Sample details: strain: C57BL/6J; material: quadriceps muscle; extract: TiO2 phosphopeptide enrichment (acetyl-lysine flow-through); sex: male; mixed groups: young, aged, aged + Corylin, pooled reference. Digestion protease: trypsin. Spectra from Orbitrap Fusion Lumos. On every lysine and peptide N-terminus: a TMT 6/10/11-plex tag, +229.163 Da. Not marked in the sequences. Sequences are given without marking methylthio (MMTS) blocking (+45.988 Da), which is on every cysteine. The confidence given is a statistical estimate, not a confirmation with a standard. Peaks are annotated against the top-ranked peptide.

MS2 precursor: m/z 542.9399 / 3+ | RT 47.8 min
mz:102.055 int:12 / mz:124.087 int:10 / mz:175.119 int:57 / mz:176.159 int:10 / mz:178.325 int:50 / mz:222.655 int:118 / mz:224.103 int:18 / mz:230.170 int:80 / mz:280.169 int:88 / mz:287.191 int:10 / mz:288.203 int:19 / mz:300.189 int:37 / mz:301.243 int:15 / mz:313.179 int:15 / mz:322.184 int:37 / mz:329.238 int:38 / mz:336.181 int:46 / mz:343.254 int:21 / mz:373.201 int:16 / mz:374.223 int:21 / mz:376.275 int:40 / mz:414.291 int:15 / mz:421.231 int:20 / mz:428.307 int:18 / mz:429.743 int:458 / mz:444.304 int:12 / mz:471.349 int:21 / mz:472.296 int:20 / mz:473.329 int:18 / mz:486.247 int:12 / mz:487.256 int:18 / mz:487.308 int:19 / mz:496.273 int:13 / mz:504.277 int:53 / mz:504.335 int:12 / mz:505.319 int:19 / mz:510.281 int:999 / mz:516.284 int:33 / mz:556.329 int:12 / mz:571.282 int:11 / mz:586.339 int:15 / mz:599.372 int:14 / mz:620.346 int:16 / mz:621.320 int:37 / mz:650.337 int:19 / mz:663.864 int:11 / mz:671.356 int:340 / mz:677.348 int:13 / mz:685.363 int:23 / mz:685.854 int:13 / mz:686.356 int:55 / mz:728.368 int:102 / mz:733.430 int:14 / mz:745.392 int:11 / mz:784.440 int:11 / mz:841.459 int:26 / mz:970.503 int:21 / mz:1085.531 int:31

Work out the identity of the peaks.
{"y1 +R": 175.12, "y2 +L": 288.20, "y3 +R": 444.30, "y3++": 222.66, "y4++ +D": 280.17, "y6 +GE": 745.39, "y6++": 373.20, "y7++ +L": 429.74, "y8++ +D": 487.26, "b1 +G": 287.19, "b2 +S": 374.22, "b3 +L": 487.31, "y6-NH3": 728.37, "y7-NH3++": 421.23, "b4-H3PO4": 556.33, "b5-H3PO4": 671.36, "b6-H3PO4": 784.44, "b7-H3PO4": 841.46, "b8-H3PO4": 970.50, "b9-H3PO4": 1085.53, "b10-H3PO4++": 621.32, "precursor-H3PO4+++": 510.28, "immonium E": 102.06, "cleaved tag": 230.17}

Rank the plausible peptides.
1) GSLS[+79.9663]DLGEDRLR [0.99]

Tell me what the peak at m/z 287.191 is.
What appears at m/z 287.191 is b1, namely the first residue (G), charge 1+.